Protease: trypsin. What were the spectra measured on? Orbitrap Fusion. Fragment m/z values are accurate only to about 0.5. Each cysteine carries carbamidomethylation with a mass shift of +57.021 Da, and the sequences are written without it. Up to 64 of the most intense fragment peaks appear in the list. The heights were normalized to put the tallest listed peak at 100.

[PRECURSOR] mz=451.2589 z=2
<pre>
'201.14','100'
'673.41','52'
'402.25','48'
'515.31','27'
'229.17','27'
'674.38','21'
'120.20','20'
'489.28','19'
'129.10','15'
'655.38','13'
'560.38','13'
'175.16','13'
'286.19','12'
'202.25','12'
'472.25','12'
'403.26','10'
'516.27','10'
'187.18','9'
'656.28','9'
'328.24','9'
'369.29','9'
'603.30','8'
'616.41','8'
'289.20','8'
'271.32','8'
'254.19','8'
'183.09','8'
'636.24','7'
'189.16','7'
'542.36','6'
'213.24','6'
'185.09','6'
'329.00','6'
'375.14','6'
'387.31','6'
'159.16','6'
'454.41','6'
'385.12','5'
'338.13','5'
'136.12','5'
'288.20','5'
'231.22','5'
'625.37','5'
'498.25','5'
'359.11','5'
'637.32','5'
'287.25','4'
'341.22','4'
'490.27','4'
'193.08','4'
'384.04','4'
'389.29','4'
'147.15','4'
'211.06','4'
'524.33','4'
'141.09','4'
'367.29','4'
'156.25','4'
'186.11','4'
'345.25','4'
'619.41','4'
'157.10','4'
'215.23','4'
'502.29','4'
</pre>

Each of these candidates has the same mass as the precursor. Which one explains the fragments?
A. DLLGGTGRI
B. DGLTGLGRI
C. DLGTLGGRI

Final answer: C, DLGTLGGRI. Matching the b and y ions to the spectrum gives 5 for A, 7 for B and 10 for C.

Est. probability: 0.99
Matched peaks: 201.14 [a2], 211.06 [b2-H2O], 229.17 [b2], 286.19 [b3], 288.20 [y2], 328.24 [y3-NH3 or y7-H2O^2+], 345.25 [y3], 369.29 [b4-H2O], 387.31 [b4], 402.25 [y4], 403.26 [y4 13C], 472.25 [a5], 515.31 [y5], 516.27 [y5 13C], 616.41 [y6], 655.38 [y7-H2O], 673.41 [y7], 674.38 [y7 13C]